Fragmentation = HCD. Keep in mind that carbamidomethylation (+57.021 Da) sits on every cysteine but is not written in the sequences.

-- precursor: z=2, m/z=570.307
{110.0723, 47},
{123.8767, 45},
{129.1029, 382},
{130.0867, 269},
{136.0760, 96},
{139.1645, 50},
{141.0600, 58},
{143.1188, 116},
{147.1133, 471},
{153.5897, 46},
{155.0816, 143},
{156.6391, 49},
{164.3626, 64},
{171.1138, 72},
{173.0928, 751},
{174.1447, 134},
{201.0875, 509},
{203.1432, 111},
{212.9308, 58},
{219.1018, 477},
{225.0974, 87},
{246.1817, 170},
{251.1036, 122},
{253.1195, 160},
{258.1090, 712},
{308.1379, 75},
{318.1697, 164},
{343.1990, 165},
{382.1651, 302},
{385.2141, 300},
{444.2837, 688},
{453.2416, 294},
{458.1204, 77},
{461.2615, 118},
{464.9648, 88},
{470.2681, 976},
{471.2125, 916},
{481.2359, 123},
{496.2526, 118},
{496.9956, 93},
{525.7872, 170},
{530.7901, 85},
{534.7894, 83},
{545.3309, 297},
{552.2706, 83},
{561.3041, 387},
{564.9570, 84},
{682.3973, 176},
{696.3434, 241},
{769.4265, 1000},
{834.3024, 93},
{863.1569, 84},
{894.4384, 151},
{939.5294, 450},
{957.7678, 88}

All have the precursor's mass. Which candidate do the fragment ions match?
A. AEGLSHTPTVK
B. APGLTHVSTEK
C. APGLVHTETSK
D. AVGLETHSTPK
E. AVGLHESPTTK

Choice A (AEGLSHTPTVK).

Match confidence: secure, 99%
Ion assignments:
110.0723 → immonium H
129.1029 → y_1-H2O
130.0867 → y_1-NH3
143.1188 → int GL-CO
147.1133 → y_1
171.1138 → int GL
173.0928 → a_2
201.0875 → b_2
225.0974 → int SH
246.1817 → y_2
258.1090 → b_3
385.2141 → y_7++
444.2837 → y_4
461.2615 → y_9-H2O++
470.2681 → y_9++
525.7872 → y_10-H2O++
534.7894 → y_10++
545.3309 → y_5
561.3041 → p-H2O++
682.3973 → y_6
769.4265 → y_7
894.4384 → b_9
939.5294 → y_9